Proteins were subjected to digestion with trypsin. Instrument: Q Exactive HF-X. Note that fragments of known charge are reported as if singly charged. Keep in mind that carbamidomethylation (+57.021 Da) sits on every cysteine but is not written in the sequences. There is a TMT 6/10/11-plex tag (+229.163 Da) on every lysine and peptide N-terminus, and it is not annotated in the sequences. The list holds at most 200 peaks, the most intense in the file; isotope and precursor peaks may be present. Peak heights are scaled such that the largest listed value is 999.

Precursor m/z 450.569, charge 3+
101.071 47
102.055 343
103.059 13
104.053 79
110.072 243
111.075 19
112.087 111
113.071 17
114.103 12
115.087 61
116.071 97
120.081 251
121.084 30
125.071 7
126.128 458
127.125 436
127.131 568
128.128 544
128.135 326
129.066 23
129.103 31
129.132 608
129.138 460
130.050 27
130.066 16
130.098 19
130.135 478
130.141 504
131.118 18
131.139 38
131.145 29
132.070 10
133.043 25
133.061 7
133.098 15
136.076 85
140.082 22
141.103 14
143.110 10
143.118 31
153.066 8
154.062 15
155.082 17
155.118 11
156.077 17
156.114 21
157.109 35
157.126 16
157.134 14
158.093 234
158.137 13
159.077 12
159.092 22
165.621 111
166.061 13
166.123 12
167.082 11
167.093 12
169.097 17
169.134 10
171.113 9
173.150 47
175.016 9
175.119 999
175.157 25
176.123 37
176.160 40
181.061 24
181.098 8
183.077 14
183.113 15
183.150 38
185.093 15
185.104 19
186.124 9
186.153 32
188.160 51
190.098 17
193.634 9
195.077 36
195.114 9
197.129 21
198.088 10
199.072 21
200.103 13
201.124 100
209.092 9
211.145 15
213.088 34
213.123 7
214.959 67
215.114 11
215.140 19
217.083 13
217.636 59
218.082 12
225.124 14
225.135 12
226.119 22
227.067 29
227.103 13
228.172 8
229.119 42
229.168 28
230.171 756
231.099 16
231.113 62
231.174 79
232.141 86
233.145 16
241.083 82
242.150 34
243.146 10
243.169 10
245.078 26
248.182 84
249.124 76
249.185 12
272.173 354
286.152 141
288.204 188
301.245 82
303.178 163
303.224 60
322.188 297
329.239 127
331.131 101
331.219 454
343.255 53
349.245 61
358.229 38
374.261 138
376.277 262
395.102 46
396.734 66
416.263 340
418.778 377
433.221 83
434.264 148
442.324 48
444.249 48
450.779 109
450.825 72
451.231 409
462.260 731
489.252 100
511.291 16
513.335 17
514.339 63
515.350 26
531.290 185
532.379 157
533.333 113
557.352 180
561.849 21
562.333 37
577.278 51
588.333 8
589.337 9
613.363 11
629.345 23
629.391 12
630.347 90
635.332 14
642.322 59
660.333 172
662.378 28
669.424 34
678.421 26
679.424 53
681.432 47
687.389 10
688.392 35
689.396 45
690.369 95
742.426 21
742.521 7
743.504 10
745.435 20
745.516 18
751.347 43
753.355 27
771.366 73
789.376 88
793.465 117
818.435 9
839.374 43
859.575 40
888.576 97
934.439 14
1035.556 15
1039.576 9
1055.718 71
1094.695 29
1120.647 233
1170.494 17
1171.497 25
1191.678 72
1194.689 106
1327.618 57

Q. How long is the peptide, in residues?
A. 9 residues long.

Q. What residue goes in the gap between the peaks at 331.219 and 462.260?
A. Here the gap is 131.041, a match for methionine (M) with its residue mass of 131.040.

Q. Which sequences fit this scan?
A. TMVEEDLQR
Confidence: 0.99
Alternatives: none

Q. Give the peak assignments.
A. 101.07: Imm-Q, 102.06: Imm-E, 103.06: Imm-E iso1, 104.05: Imm-M, 112.09: Imm-R-NH3, 126.13: reporter, 127.13: reporter, 127.13: reporter, 128.13: reporter, 128.14: reporter, 129.13: reporter, 129.14: reporter, 130.14: reporter, 130.14: reporter, 131.14: reporter, 131.15: reporter, 157.11: y1-H2O, 158.09: y1-NH3, 175.12: y1, 176.12: y1 iso1, 230.17: cleaved tag, 231.17: cleaved tag iso1, 286.15: y2-NH3, 303.18: y2, 303.22: a1, 331.22: b1, 416.26: y3, 434.26: a2, 444.25: b2-H2O, 462.26: b2, 531.29: y4, 533.33: a3, 642.32: y5-H2O, 660.33: y5, 662.38: a4, 690.37: b4, 771.37: y6-H2O, 789.38: y6, 934.44: b6

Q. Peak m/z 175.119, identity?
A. Identity of m/z 175.119: y1 - the last residue (R), charge 1+.

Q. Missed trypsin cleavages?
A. The peptide contains none.

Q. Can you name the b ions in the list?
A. b1, b2, b4 and b6.

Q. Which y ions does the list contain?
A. y1, y2, y3, y4, y5 and y6.